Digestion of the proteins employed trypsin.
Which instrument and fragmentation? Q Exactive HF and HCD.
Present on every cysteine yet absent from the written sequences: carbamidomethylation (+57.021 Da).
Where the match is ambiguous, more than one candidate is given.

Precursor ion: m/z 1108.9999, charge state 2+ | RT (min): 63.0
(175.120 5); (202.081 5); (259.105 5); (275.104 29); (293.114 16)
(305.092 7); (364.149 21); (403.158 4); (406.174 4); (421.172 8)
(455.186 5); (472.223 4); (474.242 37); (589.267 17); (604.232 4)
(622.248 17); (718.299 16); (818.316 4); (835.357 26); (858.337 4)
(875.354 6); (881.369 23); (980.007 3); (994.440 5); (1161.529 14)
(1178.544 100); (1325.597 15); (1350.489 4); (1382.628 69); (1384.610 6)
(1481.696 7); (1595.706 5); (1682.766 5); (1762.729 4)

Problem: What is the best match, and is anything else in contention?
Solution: (+42.01)-SYAGNSNVGFPSIYEDGNQR, confident

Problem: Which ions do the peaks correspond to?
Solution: 175.120 y1 | 202.081 int. NS | 275.104 b2-H2O | 293.114 b2 | 364.149 b3 | 403.158 b4-H2O | 406.174 int. YAGN | 421.172 b4 | 474.242 y4 | 589.267 y5 | 604.232 b6-H2O | 622.248 b6 | 718.299 y6 | 818.316 b8-NH3 | 835.357 b8 | 875.354 b9-NH3 | 881.369 y7 | 994.440 y8 | 1161.529 y10-NH3 | 1178.544 y10 | 1325.597 y11 | 1382.628 y12 | 1481.696 y13 | 1682.766 y15

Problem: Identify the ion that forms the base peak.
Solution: That's y10 at m/z 1178.544, in other words the last 10 residues (PSIYEDGNQR), charge 1+.

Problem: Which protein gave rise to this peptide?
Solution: Uncharacterized protein (SMACR_07131, A0A8S8ZZ52), residues 2 to 21.